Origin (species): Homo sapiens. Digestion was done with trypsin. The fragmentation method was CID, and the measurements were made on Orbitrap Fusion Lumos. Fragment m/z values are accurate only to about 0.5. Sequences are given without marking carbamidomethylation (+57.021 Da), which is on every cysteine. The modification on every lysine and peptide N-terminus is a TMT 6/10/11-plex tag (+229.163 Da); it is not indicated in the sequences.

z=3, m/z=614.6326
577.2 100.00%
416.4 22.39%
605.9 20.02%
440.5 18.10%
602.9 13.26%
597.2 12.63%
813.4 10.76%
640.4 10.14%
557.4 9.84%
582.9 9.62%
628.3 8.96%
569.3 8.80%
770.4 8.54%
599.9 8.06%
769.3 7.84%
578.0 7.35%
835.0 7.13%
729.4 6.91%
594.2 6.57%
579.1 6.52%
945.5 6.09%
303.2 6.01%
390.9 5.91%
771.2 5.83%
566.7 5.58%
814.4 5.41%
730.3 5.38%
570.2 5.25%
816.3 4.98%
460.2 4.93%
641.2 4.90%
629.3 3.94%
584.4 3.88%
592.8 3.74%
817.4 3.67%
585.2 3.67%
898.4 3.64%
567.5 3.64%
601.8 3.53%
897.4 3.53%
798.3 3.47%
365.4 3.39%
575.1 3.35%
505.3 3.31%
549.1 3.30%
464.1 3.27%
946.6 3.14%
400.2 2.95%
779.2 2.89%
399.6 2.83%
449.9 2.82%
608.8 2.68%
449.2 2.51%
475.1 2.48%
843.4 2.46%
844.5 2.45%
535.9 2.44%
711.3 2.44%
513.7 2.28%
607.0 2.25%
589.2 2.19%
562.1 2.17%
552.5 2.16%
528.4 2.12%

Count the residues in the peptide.
It contains 14 residues.

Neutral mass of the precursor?
Computed: 1840.876 Da. Method: (m/z − 1.00728) × 3.

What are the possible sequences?
ETPATSEQEAEHQR
ID confidence: 0.99
Close rivals: none close

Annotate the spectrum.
[(303.2, "y2"), (449.2, "y7++"), (557.4, "b3"), (569.3, "y4"), (628.3, "b4 or b10-H2O++"), (640.4, "y5"), (641.2, "y5 M+1"), (729.4, "b5"), (769.3, "y6"), (770.4, "b12++"), (897.4, "y7"), (945.5, "b7"), (946.6, "b7 M+1")]

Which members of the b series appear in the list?
b3, b5, b7 and b12.

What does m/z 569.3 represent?
m/z 569.3: y4, the last 4 residues (EHQR), charge 1+.

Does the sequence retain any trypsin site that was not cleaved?
None were missed.